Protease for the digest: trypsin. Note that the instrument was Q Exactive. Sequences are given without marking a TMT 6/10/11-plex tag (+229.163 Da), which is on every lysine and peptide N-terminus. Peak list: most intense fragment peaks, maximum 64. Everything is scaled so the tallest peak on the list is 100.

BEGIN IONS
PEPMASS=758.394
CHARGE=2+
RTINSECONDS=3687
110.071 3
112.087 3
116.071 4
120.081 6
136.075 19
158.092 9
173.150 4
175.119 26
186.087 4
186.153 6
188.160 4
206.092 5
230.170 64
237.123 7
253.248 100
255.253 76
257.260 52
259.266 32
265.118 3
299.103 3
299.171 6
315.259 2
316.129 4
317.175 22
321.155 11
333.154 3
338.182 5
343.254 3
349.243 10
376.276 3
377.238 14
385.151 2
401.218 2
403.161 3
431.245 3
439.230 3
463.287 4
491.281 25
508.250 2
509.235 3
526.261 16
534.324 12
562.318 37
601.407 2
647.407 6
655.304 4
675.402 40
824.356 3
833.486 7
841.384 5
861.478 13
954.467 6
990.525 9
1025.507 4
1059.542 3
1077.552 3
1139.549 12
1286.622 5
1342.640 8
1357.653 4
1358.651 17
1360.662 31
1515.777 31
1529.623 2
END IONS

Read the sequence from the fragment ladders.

In neutral form, the 2+ precursor at m/z 758.394 has a mass of 1514.773 Da.

Here is the y series, read from the C-terminus and starting from water plus a proton (19.018):
y1 175.119: +156.101 = R
y2 338.182: +163.063 = Y
y3 439.230: +101.048 = T
y4 526.261: +87.031 = S
y5 655.304: +129.043 = E
y6 841.384: +186.080 = W
y7 954.467: +113.083 = L/I
y8 1025.507: +71.040 = A
y9 1139.549: +114.042 = N
From the last y ion to the intact peptide (MH+): 376.23 = F with the terminal +229.16

Here is the b series, read from the N-terminus and starting from a proton (1.007):
b1 377.238: +376.231 = F with the terminal +229.16
b2 491.281: +114.043 = N
b3 562.318: +71.037 = A
b4 675.402: +113.084 = L/I
b5 861.478: +186.076 = W
b6 990.525: +129.047 = E
b7 1077.552: +87.027 = S
Whole peptide (MH+, less water) minus the last b ion: 420.22 = a gap of unknown composition

The peptide that matches is FNALWESTYR, with a calculated mass of 1514.772 Da. These steps cannot tell L from I.

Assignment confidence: confident
Peak assignments:
m/z 112.09: imm R-NH3
m/z 120.08: imm F
m/z 136.08: imm Y
m/z 158.09: y1-NH3
m/z 175.12: y1
m/z 230.17: intact tag
m/z 299.17: int(NAL)
m/z 321.16: y2-NH3
m/z 338.18: y2
m/z 349.24: a1
m/z 377.24: b1
m/z 385.15: int(WES-H2O)
m/z 403.16: int(WES)
m/z 439.23: y3
m/z 463.29: a2
m/z 491.28: b2
m/z 508.25: y4-H2O
m/z 509.24: y4-NH3
m/z 526.26: y4
m/z 534.32: a3
m/z 562.32: b3
m/z 647.41: a4
m/z 655.30: y5
m/z 675.40: b4
m/z 824.36: y6-NH3
m/z 833.49: a5
m/z 841.38: y6
m/z 861.48: b5
m/z 954.47: y7
m/z 990.53: b6
m/z 1025.51: y8
m/z 1059.54: b7-H2O
m/z 1077.55: b7
m/z 1139.55: y9
m/z 1515.78: parent